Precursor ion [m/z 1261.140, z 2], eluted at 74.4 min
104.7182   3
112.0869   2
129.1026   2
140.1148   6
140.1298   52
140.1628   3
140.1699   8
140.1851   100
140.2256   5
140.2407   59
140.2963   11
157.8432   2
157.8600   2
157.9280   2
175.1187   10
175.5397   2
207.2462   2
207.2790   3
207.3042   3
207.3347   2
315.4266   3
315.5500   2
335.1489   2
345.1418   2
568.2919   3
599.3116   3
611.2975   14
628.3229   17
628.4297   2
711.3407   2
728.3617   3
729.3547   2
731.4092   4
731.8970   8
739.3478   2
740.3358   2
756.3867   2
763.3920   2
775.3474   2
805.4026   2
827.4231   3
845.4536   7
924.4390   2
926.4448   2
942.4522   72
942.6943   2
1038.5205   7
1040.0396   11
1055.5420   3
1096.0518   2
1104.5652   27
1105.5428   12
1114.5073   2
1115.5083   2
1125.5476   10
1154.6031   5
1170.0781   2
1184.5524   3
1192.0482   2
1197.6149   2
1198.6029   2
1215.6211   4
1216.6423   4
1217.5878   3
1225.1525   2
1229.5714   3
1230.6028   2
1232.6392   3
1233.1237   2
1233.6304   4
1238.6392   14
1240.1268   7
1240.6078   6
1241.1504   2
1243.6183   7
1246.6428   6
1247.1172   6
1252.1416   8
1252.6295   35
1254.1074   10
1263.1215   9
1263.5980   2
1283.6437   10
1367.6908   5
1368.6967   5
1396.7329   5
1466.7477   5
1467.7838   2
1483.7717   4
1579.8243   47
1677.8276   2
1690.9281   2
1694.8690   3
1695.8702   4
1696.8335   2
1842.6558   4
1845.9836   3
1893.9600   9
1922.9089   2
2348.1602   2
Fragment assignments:
mz,ion
175.1187,y1
335.1489,y2
628.3229,y5
756.3867,y6
1038.5205,y9
1125.5476,y10
1238.6392,y11
1367.6908,y12
1466.7477,y13
1579.8243,y14
1040.0396,y18++
1104.5652,y19++
599.3116,b5
728.3617,b6
827.4231,b7
942.4522,b8
1055.5420,b9
1154.6031,b10
1283.6437,b11
1396.7329,b12
1483.7717,b13
1694.8690,b15
1893.9600,b17
611.2975,y5-NH3
739.3478,y6-NH3
1096.0518,y19-NH3++
711.3407,b6-NH3
924.4390,b8-H2O
1677.8276,b15-NH3
1252.1416,parent-H2O++
1252.6295,parent-NH3++
112.0869,imm R-NH3
1368.6967,y12 iso1
1695.8702,b15 iso1
Candidate: LAEEREVDLVEISPNAQPPVC[Carbamidomethyl]R
Probability correct: 0.99
PTMs: carbamidomethylation on C21
Elemental formula: C107H177N31O37S
Monoisotopic mass: 2520.2642 Da
Matched intensity: 45%
Backbone bonds with an ion: 16 of 21
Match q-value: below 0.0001
Protein match: Translation initiation factor IF-3 (infC, A0A6N2RVD3)
Residues: 56-77
Organism: Bacteroides intestinalis
Observed mass: 2520.265 Da

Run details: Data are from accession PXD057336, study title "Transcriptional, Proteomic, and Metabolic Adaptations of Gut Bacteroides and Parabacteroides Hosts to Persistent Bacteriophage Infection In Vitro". Digestion: trypsin. Tandem mass spectra were obtained on Orbitrap Exploris 480 by means of HCD fragmentation.